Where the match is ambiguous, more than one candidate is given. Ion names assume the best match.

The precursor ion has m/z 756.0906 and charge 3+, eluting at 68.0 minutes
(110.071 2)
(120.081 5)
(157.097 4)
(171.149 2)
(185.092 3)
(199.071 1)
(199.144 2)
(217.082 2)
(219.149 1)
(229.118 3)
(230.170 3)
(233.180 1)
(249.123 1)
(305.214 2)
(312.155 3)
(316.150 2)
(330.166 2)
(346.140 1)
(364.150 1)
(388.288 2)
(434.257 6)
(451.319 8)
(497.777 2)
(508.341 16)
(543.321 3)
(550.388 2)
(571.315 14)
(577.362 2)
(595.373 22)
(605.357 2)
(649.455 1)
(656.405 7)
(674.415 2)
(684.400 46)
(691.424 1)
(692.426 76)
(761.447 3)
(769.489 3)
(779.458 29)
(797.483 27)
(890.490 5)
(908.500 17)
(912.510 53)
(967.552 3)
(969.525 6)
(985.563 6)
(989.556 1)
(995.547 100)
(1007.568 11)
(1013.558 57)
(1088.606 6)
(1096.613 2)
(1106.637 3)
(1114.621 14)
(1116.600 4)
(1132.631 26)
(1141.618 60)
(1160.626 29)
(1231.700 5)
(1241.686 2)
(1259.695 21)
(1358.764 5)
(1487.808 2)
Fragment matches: 451.319 is y1 | 508.341 is y2 | 595.373 is y3 | 692.426 is y4 | 779.458 is y5 | 908.500 is y6 | 1007.568 is y7 | 1106.637 is y8 | 434.257 is b1 | 571.315 is b2 | 684.400 is b3 | 797.483 is b4 | 912.510 is b5 | 1013.558 is b6 | 1160.626 is b7 | 1259.695 is b8 | 1358.764 is b9 | 1487.808 is b10 | 577.362 is y3-18 | 674.415 is y4-18 | 761.447 is y5-18 | 890.490 is y6-18 | 989.556 is y7-18 | 995.547 is b6-18 | 1241.686 is b8-18 | 543.321 is a2 | 656.405 is a3 | 769.489 is a4 | 985.563 is a6 | 1132.631 is a7 | 1231.700 is a8 | 157.097 is internal SP-28 | 171.149 is internal VV-28 | 185.092 is internal SP | 199.071 is internal DT-18 | 199.144 is internal VV | 217.082 is internal DT | 229.118 is internal ID | 249.123 is internal TF | 312.155 is internal IDT-18 | 316.150 is internal VES | 330.166 is internal IDT | 346.140 is internal DTF-18 | 364.150 is internal DTF | 110.071 is immonium H | 120.081 is immonium F | 305.214 is intact tag
Interpretation: [TMTpro]-EHIIDTFVVESPSGK[TMTpro] (99%)
Modified residues: a TMTpro tag on the N-terminus and a TMTpro tag on K15 | Theoretical neutral mass: 2265.2502 Da | Precursor mass error: -0.1 ppm | Matched intensity: 85% | Backbone bonds with an ion: 14 of 14 | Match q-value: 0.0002 | Protein: Glycylpeptide N-tetradecanoyltransferase (Nmt2, A0A8I5ZLL5) | Species: Rattus norvegicus | Neutral mass: 2265.250 Da | Stretches of unproven order: none

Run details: Sample organism: Rattus norvegicus. Conditions of this sample: material: hippocampus; time: young adult (8 weeks old at start); tmt mix: ethanol gavage and water gavage rats; fraction: 24. Proteins were digested with trypsin. Instrument: Q Exactive HF.